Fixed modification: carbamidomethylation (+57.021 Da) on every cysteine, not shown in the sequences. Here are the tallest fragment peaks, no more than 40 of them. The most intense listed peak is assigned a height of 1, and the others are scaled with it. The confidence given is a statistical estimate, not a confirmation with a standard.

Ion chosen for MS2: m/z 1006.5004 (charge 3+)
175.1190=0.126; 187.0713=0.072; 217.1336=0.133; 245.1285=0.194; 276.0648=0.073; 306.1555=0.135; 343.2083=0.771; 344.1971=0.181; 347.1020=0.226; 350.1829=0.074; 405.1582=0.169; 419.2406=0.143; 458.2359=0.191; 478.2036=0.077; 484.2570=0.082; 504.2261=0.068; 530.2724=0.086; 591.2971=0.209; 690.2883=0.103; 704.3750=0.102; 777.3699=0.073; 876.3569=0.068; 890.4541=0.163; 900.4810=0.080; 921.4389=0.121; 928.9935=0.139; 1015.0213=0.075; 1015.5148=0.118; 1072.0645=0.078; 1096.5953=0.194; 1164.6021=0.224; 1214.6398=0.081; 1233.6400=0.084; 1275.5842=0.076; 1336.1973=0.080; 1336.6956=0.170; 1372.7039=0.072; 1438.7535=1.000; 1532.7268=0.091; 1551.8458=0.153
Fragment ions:
y_1 +R 175.12
y_3 +PA 343.21
y_4 +D 458.24
y_8 900.48
y_10 +PV 1096.60
y_14 1438.75
y_15 +L 1551.85
y_18 2+ +PAH 928.99
y_20 2+ +GD 1015.02
y_22 2+ +WI 1164.60
y_25 2+ +PFV 1336.20
b_2 +AD 187.07
b_3 +C 347.10
b_6 +PFV 690.29
internal-PF-CO 217.13
internal-PF 245.13
internal-DC 276.06
internal-PAH 306.16
internal-PFV 344.20
internal-CPF 405.16
internal-PAHL 419.24
internal-CPFV 504.23
internal-PFVW 530.27
y_20 2+ 13C 1015.51
y_25 2+ 13C 1336.70
Putative peptide: ADCPFVWIGDPAHLPSGTPVTLLDDPAR
Confidence in the match: 90%
Alternatives: none
Explained intensity: 77%; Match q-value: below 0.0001; Protein's organism: Ruegeria pomeroyi; Measured neutral mass: 3016.479 Da; Residues the ladder does not order: A1-D2, P4-V6, W7-I8, G9-D10, P11-H13, P15-T18, P19-V20, T21-D24, P26-A27

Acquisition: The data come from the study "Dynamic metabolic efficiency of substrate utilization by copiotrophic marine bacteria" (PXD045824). Species in the dataset: Alteromonas macleodii and Ruegeria pomeroyi DSS-3. Conditions of this sample: strain: DSS-3; material: cells; medium: acetate. The protease used was trypsin. MS used: Orbitrap Fusion.